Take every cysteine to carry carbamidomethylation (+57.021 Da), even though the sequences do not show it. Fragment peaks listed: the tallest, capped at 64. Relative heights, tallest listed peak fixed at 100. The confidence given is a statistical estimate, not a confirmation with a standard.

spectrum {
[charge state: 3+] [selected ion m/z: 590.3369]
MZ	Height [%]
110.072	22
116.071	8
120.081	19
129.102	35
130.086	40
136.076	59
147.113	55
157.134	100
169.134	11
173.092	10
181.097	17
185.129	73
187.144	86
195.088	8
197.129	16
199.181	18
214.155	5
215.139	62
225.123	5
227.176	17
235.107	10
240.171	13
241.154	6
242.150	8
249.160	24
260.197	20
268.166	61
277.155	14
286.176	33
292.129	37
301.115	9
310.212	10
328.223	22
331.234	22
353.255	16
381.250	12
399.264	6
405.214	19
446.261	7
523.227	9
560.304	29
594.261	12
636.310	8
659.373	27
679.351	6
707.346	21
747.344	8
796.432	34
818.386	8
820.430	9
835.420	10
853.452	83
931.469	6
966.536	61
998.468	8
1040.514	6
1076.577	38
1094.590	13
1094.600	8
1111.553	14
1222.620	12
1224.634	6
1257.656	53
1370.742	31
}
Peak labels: 147.11 = y1 +K | 260.20 = y2 +L | 331.23 = y3 +A | 446.26 = y4 +D | 560.30 = y5 +N | 659.37 = y6 +V | 796.43 = y7 +H | 853.45 = y8 +G | 966.54 = y9 +L | 1094.60 = y10 +Q | 1257.66 = y11 +Y | 1370.74 = y12 +L | 185.13 = b2 +LA | 286.18 = b3 +T | 399.26 = b4 +L | 129.10 = y1-H2O | 130.09 = y1-NH3 | 1076.58 = y10-H2O | 268.17 = b3-H2O | 381.25 = b4-H2O | 157.13 = a2 | 173.09 = int(AT) | 187.14 = int(TL-CO) | 195.09 = int(GH) | 197.13 = int(TL-H2O) | 199.18 = int(LL-CO) | 214.16 = int(QL-CO) | 215.14 = int(TL) | 227.18 = int(LL) | 242.15 = int(QL) | 249.16 = int(LY-CO) | 277.16 = int(LY) | 292.13 = int(YQ) | 301.12 = int(NDA) | 310.21 = int(TLL-H2O) | 328.22 = int(TLL) | 405.21 = int(LYQ) | 110.07 = H immonium | 136.08 = Y immonium
Best match: LATLLYQLGHVNDALK - 99%
Modifications: none; Chemical formula: C81H133N21O23; Precursor error: +0.3 ppm; Share of listed intensity explained: 83%; Bonds covered: 14 of 15; Order taken from the database: L1-A2

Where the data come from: Species listed for the study: Spodoptera frugiperda and Trichoplusia ni. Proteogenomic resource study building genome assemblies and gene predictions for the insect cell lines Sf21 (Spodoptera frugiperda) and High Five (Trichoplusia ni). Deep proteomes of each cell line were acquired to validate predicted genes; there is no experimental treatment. enzyme=trypsin. Where isotope peaks gave a fragment's charge, it was converted to its singly charged m/z.